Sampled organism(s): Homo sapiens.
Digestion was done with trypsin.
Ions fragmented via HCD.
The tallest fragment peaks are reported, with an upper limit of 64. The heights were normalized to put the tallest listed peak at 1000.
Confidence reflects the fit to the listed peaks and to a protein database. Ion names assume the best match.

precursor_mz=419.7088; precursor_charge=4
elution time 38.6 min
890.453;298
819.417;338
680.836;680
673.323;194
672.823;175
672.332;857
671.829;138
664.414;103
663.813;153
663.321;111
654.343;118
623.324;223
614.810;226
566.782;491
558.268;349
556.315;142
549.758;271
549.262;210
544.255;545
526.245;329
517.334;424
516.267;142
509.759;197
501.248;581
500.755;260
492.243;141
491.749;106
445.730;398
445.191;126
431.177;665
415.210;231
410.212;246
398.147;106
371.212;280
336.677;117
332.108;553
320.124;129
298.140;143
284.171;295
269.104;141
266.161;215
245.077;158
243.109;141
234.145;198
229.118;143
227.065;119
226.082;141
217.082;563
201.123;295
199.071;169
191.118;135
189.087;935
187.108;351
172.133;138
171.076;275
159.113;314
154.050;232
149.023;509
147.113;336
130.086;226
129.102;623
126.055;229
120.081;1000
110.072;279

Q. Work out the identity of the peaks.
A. immonium H at 110.07; immonium F at 120.08; y1-H2O at 129.10; y1-NH3 at 130.09; y1 at 147.11; a2 at 159.11; b2 at 187.11; SE-CO internal at 189.09; SE-H2O internal at 199.07; DL-CO internal at 201.12; SE internal at 217.08; ED-H2O internal at 227.07; DL internal at 229.12; NQ internal at 243.11; ED internal at 245.08; y2-H2O at 266.16; MH internal at 269.10; y2 at 284.17; b3-H2O at 298.14; SED internal at 332.11; y5²⁺ at 336.68; EMH internal at 398.15; y6²⁺ at 410.21; y3 at 415.21; b4 at 431.18; SEDL internal at 445.19; y7²⁺ at 445.73; y8-H2O²⁺ at 500.76; y8-NH3²⁺ at 501.25; y8²⁺ at 509.76; a5 at 516.27; y4-H2O at 526.25; b5 at 544.26; b10-NH3²⁺ at 558.27; b10²⁺ at 566.78; y10-NH3²⁺ at 614.81; y10²⁺ at 623.32; y5-H2O at 654.34; y11-H2O²⁺ at 671.83; y11²⁺ at 680.84; y6 at 819.42; y7 at 890.45

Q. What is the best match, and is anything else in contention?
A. VSEDLNQAFKEMHK
Confidence: high

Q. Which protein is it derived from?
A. Cullin-5 (CUL5, Q93034), residues 502 to 515.

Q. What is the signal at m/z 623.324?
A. m/z 623.324 is assigned as y10²⁺, that is, the last 10 residues (LNQAFKEMHK), charge 2+.

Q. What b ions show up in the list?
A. b2, b4, b5 and b10.